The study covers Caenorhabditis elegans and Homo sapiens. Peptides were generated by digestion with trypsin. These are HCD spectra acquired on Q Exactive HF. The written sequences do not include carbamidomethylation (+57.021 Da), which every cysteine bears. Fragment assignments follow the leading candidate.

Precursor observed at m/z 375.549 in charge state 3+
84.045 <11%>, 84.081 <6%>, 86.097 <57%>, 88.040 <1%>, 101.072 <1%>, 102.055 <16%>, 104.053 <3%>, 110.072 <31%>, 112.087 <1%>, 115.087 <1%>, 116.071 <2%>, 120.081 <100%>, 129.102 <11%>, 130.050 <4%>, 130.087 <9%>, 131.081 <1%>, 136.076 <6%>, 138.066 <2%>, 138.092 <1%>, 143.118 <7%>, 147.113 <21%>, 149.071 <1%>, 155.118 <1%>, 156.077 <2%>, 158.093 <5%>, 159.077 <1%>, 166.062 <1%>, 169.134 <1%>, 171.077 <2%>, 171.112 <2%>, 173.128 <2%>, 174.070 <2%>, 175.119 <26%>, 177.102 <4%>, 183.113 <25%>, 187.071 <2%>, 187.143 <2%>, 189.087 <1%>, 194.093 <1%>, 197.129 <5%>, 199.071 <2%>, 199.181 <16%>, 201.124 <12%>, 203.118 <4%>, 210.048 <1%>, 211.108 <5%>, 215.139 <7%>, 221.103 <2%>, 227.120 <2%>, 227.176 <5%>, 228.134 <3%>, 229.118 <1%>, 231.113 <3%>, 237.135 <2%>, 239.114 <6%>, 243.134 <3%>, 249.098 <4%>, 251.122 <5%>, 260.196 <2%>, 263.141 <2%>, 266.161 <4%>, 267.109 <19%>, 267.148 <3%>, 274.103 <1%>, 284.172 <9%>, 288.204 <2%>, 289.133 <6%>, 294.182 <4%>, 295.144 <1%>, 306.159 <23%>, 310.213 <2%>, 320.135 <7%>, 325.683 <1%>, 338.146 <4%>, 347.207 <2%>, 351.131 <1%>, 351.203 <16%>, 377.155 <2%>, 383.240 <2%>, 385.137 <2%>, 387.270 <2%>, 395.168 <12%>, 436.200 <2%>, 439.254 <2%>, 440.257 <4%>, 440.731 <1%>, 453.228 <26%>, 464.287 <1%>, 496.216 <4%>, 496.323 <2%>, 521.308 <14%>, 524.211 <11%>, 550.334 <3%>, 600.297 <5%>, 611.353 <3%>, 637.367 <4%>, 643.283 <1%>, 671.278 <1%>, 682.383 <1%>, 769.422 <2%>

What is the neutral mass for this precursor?
Using (m/z − 1.00728) × 3, the mass is 1123.625 Da.

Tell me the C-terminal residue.
Lysine [K].

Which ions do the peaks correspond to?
[(147.11, "y(1) +K"), (284.17, "y(2) +H"), (383.24, "y(3) +V"), (496.32, "y(4) +L"), (611.35, "y(5) +D"), (682.38, "y(6) +A"), (769.42, "y(7) +S"), (227.18, "b(2) +LL"), (129.10, "y(1)-H2O"), (130.09, "y(1)-NH3"), (266.16, "y(2)-H2O"), (267.15, "y(2)-NH3"), (440.73, "y(8)-H2O++"), (199.18, "a(2)"), (274.10, "internal SAD"), (84.05, "imm E-H2O"), (84.08, "imm K-NH3"), (86.10, "imm L/I"), (88.04, "imm D"), (102.06, "imm E"), (110.07, "imm H")]

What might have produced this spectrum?
LLESADLVHK
Confidence: 99%
Lower-ranked matches: -

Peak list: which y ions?
y1, y2, y3, y4, y5, y6 and y7.

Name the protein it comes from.
Exocyst complex component 5 (sec-10, Q18406, Caenorhabditis elegans), residues 114 to 123.

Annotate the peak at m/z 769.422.
The signal at m/z 769.422 corresponds to y(7), namely the last 7 residues (SADLVHK), charge 1+.

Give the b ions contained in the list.
b2.